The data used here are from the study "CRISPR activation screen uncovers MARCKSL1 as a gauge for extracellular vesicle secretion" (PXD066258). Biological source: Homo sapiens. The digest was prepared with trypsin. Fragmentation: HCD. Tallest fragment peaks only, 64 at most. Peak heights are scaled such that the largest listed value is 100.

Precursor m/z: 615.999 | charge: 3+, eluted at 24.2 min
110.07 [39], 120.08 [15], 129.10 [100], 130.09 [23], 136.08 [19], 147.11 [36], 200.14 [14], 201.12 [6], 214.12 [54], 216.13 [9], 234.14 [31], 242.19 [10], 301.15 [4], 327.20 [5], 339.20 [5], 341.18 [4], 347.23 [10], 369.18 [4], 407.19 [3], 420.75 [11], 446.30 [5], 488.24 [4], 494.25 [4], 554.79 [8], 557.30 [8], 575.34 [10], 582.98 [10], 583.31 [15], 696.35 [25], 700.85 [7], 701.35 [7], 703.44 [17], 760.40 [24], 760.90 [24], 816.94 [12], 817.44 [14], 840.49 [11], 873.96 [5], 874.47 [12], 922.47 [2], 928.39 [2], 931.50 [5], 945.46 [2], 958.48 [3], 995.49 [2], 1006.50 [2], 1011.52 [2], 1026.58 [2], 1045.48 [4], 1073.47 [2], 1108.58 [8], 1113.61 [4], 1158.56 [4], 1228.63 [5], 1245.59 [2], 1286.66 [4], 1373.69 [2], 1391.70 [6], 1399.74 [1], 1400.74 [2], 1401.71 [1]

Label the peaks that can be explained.
* 147.11 = y1 +K
* 234.14 = y2 +S
* 347.23 = y3 +L
* 446.30 = y4 +V
* 575.34 = y5 +E
* 703.44 = y6 +K
* 840.49 = y7 +H
* 420.75 = y7++
* 1113.61 = y9 +SW
* 557.30 = y9++
* 1228.63 = y10 +D
* 1391.70 = y11 +Y
* 696.35 = y11++
* 760.40 = y12++ +K
* 816.94 = y13++ +L
* 873.96 = y14++ +N
* 582.98 = y14+++
* 214.12 = b2 +VN
* 327.20 = b3 +L
* 1006.50 = b8
* 700.85 = b11++ +HKE
* 129.10 = y1-H2O
* 130.09 = y1-NH3
* 216.13 = y2-H2O
* 1373.69 = y11-H2O
* 201.12 = int(LS)
* 242.19 = int(LK)
* 407.19 = int(KYD)
* 110.07 = H immonium
* 136.08 = Y immonium
* 583.31 = y14+++ 13C
* 701.35 = b11++ 13C
* 760.90 = y12++ 13C
* 817.44 = y13++ 13C

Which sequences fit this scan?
{"VNLKYDSWHKEVLSK": "99%"}